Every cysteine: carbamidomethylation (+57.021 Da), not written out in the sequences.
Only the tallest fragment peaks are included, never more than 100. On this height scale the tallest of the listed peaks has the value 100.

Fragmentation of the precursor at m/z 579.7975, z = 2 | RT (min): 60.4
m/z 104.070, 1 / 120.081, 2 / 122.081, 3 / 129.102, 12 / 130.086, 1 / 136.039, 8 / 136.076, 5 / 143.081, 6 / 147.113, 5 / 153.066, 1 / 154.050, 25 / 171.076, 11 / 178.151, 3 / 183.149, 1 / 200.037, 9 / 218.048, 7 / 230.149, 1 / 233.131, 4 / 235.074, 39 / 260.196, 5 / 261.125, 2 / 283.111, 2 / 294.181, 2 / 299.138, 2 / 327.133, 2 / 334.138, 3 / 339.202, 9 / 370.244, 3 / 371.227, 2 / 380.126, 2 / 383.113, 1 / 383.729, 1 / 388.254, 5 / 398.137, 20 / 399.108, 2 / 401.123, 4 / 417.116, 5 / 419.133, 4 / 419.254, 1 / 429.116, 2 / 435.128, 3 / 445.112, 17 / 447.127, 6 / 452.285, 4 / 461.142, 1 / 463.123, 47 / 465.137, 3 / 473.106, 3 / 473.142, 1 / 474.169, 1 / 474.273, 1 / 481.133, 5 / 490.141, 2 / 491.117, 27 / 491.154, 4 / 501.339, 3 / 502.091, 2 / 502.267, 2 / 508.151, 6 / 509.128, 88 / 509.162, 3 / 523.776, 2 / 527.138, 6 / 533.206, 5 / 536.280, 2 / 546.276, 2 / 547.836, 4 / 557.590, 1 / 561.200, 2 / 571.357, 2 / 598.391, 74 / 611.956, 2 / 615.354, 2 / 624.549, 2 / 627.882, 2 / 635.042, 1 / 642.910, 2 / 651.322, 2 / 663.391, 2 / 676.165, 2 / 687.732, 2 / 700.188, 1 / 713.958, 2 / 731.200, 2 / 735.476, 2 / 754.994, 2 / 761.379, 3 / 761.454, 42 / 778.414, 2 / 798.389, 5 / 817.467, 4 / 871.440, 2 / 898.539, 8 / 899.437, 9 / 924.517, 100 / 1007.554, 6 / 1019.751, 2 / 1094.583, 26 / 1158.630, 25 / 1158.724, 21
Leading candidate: SM[+15.9949]YYPLQLK - 99%
PTMs: oxidation on M2
Formula: C54H83N11O15S
Backbone bonds with an ion: 8 of 8
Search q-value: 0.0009
Protein: Glucoside xylosyltransferase 2 (GXYLT2, A0PJZ3)
Location: 393-401
Species: Homo sapiens
Observed mass: 1157.580 Da
Ion assignments:
mz,ion
147.113,y(1)
260.196,y(2)
388.254,y(3)
501.339,y(4)
598.391,y(5)
761.454,y(6)
924.517,y(7)
536.280,y(8)++
235.074,b(2)
398.137,b(3)
561.200,b(4)
129.102,y(1)-H2O
130.086,y(1)-NH3
370.244,y(3)-H2O
371.227,y(3)-NH3
1007.554,y(8)-CH4SO
171.076,b(2)-CH4SO
334.138,b(3)-CH4SO
380.126,b(3)-H2O
533.206,a(4)
339.202,internal-PLQ
452.285,internal-PLQL
474.169,internal-M[+15.9949]YY
502.267,internal-YPLQ
136.076,imm Y

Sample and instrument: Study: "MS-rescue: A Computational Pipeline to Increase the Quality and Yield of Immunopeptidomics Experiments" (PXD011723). The sample derives from Homo sapiens. Measurement was carried out with no protease digestion. Tandem mass spectra were obtained on Orbitrap Fusion Lumos.